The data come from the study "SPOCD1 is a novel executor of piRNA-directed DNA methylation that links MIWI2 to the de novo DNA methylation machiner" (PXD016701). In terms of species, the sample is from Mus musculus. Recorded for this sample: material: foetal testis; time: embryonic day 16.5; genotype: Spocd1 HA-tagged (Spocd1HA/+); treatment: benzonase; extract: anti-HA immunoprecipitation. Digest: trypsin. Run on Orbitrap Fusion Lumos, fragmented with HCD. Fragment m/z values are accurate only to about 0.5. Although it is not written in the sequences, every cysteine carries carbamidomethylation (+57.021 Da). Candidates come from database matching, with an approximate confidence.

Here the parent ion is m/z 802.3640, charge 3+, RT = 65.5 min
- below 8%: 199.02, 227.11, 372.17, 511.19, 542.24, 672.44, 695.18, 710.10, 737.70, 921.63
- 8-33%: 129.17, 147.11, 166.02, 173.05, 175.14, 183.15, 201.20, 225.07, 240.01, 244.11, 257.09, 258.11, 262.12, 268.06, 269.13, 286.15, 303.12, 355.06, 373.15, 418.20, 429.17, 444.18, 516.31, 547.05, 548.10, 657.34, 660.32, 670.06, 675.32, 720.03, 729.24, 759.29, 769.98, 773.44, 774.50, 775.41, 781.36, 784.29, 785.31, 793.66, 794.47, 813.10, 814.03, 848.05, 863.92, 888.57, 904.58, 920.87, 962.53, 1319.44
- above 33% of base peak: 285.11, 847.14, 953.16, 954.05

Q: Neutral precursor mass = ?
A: The calculation (m/z − 1.00728) × 3 returns 2404.070 Da.

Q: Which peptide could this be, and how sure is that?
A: DGAEQPDSGPLPRPSPCPQEDR
Confidence: 99%

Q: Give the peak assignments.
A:
  173.05 b2
  175.14 y1
  227.11 b3-NH3
  244.11 b3
  355.06 b4-H2O
  373.15 b4
  670.06 y11(2+)
  695.18 b7-H2O
  847.14 y15(2+)
  904.58 y16(2+)
  920.87 b18-H2O(2+)
  953.16 y17(2+)

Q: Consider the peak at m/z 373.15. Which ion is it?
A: At m/z 373.15: b4, corresponding to the first 4 residues (DGAE), charge 1+.

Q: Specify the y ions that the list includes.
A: y1, y11, y15, y16 and y17.